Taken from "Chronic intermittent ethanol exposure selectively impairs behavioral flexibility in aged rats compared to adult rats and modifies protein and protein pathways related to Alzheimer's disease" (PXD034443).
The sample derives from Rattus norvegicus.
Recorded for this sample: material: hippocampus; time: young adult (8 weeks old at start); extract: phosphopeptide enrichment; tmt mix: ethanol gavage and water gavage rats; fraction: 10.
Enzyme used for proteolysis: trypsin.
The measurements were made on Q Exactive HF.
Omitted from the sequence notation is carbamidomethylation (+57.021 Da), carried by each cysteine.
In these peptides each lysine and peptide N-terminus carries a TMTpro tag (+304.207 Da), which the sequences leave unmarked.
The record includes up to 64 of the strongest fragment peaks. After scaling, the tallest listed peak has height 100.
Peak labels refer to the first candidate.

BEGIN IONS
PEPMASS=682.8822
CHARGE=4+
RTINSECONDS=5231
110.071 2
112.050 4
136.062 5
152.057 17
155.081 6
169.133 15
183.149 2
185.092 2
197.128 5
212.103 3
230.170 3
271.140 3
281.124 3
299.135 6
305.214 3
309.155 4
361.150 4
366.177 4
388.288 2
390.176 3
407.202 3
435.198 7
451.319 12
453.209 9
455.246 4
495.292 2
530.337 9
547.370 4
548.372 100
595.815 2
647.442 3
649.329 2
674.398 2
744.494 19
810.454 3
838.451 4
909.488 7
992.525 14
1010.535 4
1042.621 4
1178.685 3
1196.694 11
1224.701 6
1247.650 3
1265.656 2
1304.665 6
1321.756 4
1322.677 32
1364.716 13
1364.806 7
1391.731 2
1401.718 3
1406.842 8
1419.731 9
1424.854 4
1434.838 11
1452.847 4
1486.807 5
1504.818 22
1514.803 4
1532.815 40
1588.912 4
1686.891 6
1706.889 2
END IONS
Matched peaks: 451.32 (y1); 548.37 (y2); 647.44 (y3); 744.49 (y4); 1042.62 (y8); 1196.69 (y10); 1406.84 (y12); 838.45 (b4); 909.49 (b5); 455.25 (b5++); 1010.54 (b6); 1265.66 (b9); 1322.68 (b10); 1419.73 (b11); 1532.82 (b12); 1686.89 (b14); 1178.69 (y10-H2O); 530.34 (b2-H3PO4); 992.53 (b6-H2O); 595.82 (b8-H2O++); 1247.65 (b9-H2O); 1224.70 (b10-H3PO4); 1304.67 (b10-H2O); 1321.76 (b11-H3PO4); 1401.72 (b11-H2O); 1434.84 (b12-H3PO4); 1514.80 (b12-H2O); 1588.91 (b14-H3PO4); 810.45 (a4); 1391.73 (a11); 1504.82 (a12); 155.08 (internal-GP); 169.13 (internal-PV-CO); 185.09 (internal-SP); 197.13 (internal-PV); 212.10 (internal-GGP); 299.14 (internal-PGGS); 309.16 (internal-PGPG); 366.18 (internal-PGPGG); 453.21 (internal-PGPGGS); 305.21 (intact tag)
Peptide call: RS[Phospho]PLATPTGGPLPGPGGSPVPK (confidence 99%)
Modifications: phosphorylation on S2 | Elemental formula: C107[13C]14H201N28[15N]4O36P | Theoretical neutral mass: 2727.4970 Da | Error: +1.0 ppm | Protein: APC regulator of WNT signaling pathway 2 (Apc2, A0ABK0LAD0) | Residues: 1974-1995 | Species: Rattus norvegicus | Precursor neutral mass: 2727.500 Da